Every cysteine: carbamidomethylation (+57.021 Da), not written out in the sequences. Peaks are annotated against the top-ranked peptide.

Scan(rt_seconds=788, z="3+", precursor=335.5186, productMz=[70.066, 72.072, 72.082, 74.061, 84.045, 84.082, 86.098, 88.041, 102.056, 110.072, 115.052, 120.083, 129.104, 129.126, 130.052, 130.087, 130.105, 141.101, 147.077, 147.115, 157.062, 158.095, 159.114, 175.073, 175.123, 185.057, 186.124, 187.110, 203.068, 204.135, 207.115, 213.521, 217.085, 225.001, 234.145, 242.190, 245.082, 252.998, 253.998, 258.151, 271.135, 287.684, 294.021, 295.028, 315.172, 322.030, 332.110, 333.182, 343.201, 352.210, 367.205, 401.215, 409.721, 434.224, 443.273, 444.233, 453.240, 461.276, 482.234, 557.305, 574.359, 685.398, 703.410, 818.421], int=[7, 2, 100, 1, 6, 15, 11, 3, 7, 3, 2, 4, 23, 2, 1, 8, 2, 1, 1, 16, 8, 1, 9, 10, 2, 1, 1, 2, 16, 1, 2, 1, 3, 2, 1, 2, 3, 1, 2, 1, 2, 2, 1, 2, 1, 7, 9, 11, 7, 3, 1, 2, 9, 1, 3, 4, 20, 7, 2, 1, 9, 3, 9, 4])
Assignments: y1 +K (147.12), y1++ (74.06), y2 +G (204.14), y3++ +L (159.11), y7++ (409.72), y8++ +S (453.24), b2 +VS (187.11), y1-H2O (129.10), y1-NH3 (130.09), y2-H2O (186.12), y7-NH3++ (401.22), y8-H2O++ (444.23), immonium P (70.07), immonium V (72.08), immonium K-NH3 (84.08), immonium L/I (86.10)
Plausible peptides:
#1 VSLMCPLGK, 65%
Precursor neutral mass: 1003.534 Da

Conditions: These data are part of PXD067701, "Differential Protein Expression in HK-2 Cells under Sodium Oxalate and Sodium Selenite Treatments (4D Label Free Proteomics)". Source species: Homo sapiens. Conditions of this sample: strain: HK-2; material: cells. The digesting enzyme was trypsin. Mass spectrometer Q Exactive, fragmentation HCD.